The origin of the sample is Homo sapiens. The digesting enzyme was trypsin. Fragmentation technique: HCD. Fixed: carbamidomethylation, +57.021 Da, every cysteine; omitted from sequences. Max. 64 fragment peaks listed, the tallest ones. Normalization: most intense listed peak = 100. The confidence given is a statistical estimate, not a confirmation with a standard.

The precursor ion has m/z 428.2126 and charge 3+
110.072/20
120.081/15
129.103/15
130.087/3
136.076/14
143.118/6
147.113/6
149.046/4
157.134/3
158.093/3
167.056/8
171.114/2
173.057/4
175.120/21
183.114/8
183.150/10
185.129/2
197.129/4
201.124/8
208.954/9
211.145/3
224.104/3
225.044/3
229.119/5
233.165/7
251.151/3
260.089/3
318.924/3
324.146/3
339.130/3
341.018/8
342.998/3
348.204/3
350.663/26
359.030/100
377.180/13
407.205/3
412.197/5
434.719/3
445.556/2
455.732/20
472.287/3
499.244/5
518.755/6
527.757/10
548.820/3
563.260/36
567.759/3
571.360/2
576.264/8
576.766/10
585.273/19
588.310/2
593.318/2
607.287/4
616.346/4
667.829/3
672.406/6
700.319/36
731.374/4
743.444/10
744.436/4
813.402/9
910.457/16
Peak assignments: y1 +R = 175.120; y3 +SD = 377.180; y4 +W = 563.260; y5 +H = 700.319; y5²⁺ = 350.663; y6 +I = 813.402; y6²⁺ = 407.205; y7 +P = 910.457; y7²⁺ = 455.732; y8²⁺ +S = 499.244; y9²⁺ +G = 527.757; y10²⁺ +N[+0.9840] = 585.273; b2 +LN[+0.9840] = 229.119; y1-NH3 = 158.093; y9-H2O²⁺ = 518.755; y10-H2O²⁺ = 576.264; a2 = 201.124; int(N[+0.9840]G) = 173.057; int(PI-CO) = 183.150; int(PI) = 211.145; int(IH) = 251.151; int(N[+0.9840]GS) = 260.089; int(HW) = 324.146; int(PIH) = 348.204; immonium H = 110.072; y10-H2O²⁺ 13C = 576.766
Peptide: LN[+0.9840]GSPIHWSDR
ID confidence: 0.99
Modifications: deamidation on N2; Molecular formula: C56H83N17O18; Monoisotopic mass: 1281.6102 Da; Cleavages seen: 9 of 10; Protein: Immunoglobulin-like domain-containing receptor 1 (ILDR1, Q86SU0); Position in protein: 408-418; Protein's organism: Homo sapiens; Observed mass: 1281.616 Da; Order not fixed by the main ion series: S9-D10